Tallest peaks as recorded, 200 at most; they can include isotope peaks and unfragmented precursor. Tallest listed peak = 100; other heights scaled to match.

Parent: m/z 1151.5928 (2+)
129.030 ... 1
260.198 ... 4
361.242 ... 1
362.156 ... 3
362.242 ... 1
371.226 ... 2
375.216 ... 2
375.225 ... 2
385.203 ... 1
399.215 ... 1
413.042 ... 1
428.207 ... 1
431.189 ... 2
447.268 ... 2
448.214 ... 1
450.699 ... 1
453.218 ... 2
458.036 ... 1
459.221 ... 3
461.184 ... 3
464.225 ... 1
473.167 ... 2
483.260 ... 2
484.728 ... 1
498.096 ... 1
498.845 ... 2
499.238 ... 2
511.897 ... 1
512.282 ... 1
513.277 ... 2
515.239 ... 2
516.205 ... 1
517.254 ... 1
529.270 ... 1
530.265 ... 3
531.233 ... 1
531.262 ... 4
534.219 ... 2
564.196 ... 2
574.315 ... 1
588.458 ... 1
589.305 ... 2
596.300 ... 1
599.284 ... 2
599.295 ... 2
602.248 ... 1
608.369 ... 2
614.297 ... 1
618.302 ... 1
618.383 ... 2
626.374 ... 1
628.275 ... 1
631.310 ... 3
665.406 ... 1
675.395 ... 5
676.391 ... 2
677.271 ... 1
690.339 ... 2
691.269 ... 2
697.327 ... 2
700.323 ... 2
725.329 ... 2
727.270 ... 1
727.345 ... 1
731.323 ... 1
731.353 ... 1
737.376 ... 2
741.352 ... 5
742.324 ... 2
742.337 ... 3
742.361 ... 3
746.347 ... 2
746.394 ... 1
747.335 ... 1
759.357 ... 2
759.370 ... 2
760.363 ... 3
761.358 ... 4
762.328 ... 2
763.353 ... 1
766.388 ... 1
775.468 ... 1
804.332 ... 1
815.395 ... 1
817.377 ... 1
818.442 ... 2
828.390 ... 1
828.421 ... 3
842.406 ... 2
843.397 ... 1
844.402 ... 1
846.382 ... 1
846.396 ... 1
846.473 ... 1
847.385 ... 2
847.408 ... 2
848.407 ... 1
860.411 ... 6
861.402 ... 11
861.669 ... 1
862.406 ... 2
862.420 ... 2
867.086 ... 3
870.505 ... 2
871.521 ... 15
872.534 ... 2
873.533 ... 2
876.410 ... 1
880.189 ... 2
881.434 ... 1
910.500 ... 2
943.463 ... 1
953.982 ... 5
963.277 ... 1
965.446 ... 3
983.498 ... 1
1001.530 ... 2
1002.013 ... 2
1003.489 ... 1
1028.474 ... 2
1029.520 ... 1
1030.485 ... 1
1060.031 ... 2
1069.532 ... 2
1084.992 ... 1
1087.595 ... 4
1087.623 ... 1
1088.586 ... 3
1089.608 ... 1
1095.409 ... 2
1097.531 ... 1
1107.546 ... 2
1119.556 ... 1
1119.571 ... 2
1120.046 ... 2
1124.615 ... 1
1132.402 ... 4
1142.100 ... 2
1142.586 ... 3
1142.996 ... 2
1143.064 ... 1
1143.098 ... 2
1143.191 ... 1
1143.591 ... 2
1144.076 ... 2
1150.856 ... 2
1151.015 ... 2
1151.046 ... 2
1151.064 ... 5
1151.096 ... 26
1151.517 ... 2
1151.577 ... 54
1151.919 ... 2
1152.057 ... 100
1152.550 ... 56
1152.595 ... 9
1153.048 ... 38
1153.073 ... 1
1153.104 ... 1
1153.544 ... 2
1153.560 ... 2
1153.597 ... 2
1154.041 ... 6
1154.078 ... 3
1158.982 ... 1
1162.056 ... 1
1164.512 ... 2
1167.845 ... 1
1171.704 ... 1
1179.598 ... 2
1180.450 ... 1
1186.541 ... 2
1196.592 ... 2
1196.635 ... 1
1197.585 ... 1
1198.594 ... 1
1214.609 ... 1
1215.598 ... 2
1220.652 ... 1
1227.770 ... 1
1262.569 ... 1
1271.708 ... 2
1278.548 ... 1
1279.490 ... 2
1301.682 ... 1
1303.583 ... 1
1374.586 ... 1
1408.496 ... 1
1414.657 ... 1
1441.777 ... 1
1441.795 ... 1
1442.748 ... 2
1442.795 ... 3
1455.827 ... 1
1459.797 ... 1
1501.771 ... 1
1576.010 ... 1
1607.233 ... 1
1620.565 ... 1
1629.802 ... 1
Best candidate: ADIVMTQTPASVSEPVGGTVTIK at M+1
Assignment confidence: about even
Not ruled out: -
Observed mass: 2301.171 Da (M+1 peak)
Fragment annotation:
  260.198 y2
  361.242 y3
  618.383 y6
  675.395 y7
  871.521 y9
  1087.595 y11
  1441.795 y15
  1001.530 y20²⁺
  530.265 b5
  631.310 b6
  759.370 b7
  860.411 b8
  1214.609 b12
  943.463 y19-NH3²⁺
  741.352 b7-H2O
  742.337 b7-NH3
  842.406 b8-H2O
  843.397 b8-NH3
  1097.531 b11-H2O
  1196.592 b12-H2O
  1142.100 parent-H2O²⁺
  1142.586 parent-NH3²⁺
  1151.096 parent²⁺
  742.361 b7-H2O isotope
  844.402 b8-NH3 isotope
  1442.795 y15 isotope

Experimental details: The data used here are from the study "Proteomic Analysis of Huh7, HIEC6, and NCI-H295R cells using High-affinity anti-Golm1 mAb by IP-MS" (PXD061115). Sample from Homo sapiens. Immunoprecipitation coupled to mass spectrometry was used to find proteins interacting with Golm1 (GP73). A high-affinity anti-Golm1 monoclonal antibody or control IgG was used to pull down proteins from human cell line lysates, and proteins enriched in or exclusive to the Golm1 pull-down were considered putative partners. Sample details: strain: NCI-H295R; treatment: control IgG pull-down; extract: immunoprecipitation. Protease used: trypsin. Instrument: Bruker Daltonics timsTOF series.